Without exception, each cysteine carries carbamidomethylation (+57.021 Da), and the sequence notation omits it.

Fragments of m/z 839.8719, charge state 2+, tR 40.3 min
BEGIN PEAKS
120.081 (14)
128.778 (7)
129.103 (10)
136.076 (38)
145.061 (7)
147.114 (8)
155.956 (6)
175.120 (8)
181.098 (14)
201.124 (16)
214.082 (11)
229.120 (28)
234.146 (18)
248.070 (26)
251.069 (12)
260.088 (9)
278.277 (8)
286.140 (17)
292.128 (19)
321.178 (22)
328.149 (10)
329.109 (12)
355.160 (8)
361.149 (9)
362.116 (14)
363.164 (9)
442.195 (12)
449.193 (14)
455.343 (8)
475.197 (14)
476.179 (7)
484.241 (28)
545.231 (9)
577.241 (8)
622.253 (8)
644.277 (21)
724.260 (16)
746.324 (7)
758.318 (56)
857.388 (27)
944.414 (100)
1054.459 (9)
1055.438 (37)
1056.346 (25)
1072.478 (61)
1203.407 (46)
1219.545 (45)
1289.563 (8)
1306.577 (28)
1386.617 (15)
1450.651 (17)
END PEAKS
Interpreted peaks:
147.11	y1
234.15	y2
321.18	y3
484.24	y4
644.28	y5
758.32	y6
857.39	y7
944.41	y8
1072.48	y9
1219.55	y10
1306.58	y11
1450.65	y13
229.12	b2
286.14	b3
129.10	y1-H2O
1054.46	y9-H2O
1055.44	y9-NH3
1289.56	y11-NH3
355.16	b4-H2O
442.20	b5-H2O
201.12	a2
145.06	internal GS
260.09	internal DGS
120.08	immonium F
136.08	immonium Y
Peptide call: LDGSSFQSVNCYSSK
How sure: 0.99
PTMs: only the fixed ones
Elemental formula: C70H107N19O27S
Theoretical neutral mass: 1677.7305 Da
Precursor mass error: -0.7 ppm
Bond coverage: 13 of 14
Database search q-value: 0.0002
Source protein: DNA, SC010 (AO090010000562, Q2TWG9)
Protein positions: 58-72
Neutral mass: 1677.729 Da
Order not fixed by the main ion series: L1-D2

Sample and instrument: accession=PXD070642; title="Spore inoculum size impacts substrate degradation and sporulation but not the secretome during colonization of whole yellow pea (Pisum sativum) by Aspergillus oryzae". Organisms in this study: Lathyrus oleraceus and Aspergillus oryzae RIB40. Sample conditions: material: aqueous extract of colonized pea; time: 7 days; medium: whole yellow pea (solid-state fermentation). Peptides were produced with trypsin as the protease. The peptides were measured on Orbitrap Exploris 480.